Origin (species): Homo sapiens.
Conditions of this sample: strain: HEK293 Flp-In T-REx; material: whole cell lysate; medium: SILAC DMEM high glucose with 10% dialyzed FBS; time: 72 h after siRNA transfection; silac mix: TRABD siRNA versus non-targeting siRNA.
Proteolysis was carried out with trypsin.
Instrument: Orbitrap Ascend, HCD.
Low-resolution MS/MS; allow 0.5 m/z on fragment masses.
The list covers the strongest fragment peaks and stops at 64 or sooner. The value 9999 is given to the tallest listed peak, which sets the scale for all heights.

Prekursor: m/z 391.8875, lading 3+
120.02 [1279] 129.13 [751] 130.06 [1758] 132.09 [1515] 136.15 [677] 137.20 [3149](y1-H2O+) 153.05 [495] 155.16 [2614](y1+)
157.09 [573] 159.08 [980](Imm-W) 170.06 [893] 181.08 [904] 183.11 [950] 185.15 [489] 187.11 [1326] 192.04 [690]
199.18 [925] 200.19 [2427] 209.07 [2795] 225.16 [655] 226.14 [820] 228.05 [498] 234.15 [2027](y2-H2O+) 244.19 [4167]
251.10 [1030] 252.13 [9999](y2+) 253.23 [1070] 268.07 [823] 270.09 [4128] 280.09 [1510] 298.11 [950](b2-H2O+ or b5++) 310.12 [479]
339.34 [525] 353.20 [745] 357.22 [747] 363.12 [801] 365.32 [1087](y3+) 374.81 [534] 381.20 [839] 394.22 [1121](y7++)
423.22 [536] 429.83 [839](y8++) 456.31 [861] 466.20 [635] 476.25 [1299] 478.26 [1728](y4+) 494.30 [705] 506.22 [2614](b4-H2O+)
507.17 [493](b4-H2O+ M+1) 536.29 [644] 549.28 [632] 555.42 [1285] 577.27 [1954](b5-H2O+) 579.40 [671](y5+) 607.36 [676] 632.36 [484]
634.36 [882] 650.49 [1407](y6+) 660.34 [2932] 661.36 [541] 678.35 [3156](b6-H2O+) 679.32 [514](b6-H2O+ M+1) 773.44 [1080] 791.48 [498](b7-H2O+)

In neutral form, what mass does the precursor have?
1172.641 Da, the result of (m/z minus 1.00728) times 3.

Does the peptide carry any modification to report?
Yes, it is modified: a heavy SILAC label on K10.

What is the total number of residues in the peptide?
10 residues in total.

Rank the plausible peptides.
EWAHATIIPK[Label:13C(6)15N(2)], confident

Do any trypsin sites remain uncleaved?
Zero missed sites.

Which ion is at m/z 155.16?
At m/z 155.16: y1+, corresponding to the last residue (K), charge 1+.